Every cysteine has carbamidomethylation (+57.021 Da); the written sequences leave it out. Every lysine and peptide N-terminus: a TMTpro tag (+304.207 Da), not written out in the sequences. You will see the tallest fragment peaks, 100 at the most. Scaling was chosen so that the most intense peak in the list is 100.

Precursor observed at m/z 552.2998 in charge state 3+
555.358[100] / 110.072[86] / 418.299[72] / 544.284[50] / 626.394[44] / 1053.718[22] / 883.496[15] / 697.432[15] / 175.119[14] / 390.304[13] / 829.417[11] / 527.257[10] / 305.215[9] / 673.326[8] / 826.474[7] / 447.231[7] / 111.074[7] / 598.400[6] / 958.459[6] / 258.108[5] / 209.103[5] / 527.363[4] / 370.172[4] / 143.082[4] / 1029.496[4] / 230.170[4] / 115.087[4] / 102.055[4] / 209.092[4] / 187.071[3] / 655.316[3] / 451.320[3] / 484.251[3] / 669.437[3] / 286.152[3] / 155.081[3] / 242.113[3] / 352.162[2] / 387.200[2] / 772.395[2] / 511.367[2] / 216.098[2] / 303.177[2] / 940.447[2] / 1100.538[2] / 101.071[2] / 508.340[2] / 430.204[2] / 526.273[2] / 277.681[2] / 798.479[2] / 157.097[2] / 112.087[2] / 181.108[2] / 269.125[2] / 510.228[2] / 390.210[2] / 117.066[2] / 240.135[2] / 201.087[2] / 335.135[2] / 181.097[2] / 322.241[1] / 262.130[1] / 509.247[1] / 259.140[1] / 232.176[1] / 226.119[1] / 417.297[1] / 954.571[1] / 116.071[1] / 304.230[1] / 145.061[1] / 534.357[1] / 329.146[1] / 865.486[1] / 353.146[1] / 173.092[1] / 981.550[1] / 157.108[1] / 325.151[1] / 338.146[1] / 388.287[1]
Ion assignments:
m/z 175.119: y1
m/z 303.177: y2
m/z 390.210: y3
m/z 447.231: y4
m/z 544.284: y5
m/z 673.326: y6
m/z 772.395: y7
m/z 829.417: y8
m/z 958.459: y9
m/z 1029.496: y10
m/z 1100.538: y11
m/z 418.299: b1
m/z 555.358: b2
m/z 626.394: b3
m/z 697.432: b4
m/z 826.474: b5
m/z 883.496: b6
m/z 157.108: y1-H2O
m/z 286.152: y2-NH3
m/z 430.204: y4-NH3
m/z 526.273: y5-H2O
m/z 527.257: y5-NH3
m/z 655.316: y6-H2O
m/z 940.447: y9-H2O
m/z 865.486: b6-H2O
m/z 390.304: a1
m/z 527.363: a2
m/z 598.400: a3
m/z 669.437: a4
m/z 798.479: a5
m/z 115.087: internal AA-CO
m/z 117.066: internal GS-CO
m/z 143.082: internal AA
m/z 145.061: internal GS
m/z 155.081: internal PG
m/z 157.097: internal GV
m/z 173.092: internal AE-CO
m/z 181.108: internal HA-CO
m/z 187.071: internal EG
m/z 201.087: internal AE
m/z 209.103: internal HA
m/z 216.098: internal SQ
m/z 242.113: internal PGS
m/z 258.108: internal AEG
m/z 329.146: internal AAEG
m/z 370.172: internal PGSQ
m/z 101.071: immonium Q
m/z 102.055: immonium E
m/z 110.072: immonium H
m/z 112.087: immonium R-NH3
m/z 305.215: whole tag
m/z 111.074: immonium H isotope
Hits:
1. LHAAEGVEPGSQR 99%
Monoisotopic mass: 1653.8759 Da
Matched intensity: 88%
Backbone bonds with an ion: 12 of 12
Taxon: Homo sapiens
Order taken from the database: none

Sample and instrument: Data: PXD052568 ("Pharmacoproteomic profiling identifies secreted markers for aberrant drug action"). Material from Homo sapiens was analysed. Sample conditions: strain: HepaRG. enzyme=trypsin.